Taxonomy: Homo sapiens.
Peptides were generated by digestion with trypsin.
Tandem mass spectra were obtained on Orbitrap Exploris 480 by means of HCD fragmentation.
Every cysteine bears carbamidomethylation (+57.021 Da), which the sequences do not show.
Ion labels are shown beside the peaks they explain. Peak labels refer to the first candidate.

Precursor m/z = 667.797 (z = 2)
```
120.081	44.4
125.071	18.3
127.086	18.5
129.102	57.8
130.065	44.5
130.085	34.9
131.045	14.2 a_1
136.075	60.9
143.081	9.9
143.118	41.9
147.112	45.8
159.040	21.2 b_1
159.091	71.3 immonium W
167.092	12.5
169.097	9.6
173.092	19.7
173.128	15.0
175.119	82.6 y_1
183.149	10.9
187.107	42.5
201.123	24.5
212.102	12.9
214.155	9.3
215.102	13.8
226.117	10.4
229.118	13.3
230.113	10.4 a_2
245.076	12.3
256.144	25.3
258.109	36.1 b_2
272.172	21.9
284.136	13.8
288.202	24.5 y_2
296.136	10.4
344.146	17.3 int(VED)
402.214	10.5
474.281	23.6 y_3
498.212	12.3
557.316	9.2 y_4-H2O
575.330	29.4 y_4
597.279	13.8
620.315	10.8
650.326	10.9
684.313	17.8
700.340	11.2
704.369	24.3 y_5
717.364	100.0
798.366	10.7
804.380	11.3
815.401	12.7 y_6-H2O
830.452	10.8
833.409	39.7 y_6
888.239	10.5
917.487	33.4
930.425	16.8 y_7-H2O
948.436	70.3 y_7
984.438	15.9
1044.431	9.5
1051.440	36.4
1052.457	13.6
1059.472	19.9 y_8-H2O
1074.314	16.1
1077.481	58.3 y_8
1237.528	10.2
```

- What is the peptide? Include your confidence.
  [+43.0058]-DVEDEETWIR
How sure: 85%

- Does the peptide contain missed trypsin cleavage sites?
  No missed cleavages.

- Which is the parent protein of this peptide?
  Spectrin alpha chain, non-erythrocytic 1 (SPTAN1, Q13813), residues 792 to 801.

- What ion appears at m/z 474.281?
  The ion y_3 gives the peak at m/z 474.281; it corresponds to the last 3 residues (WIR), charge 1+.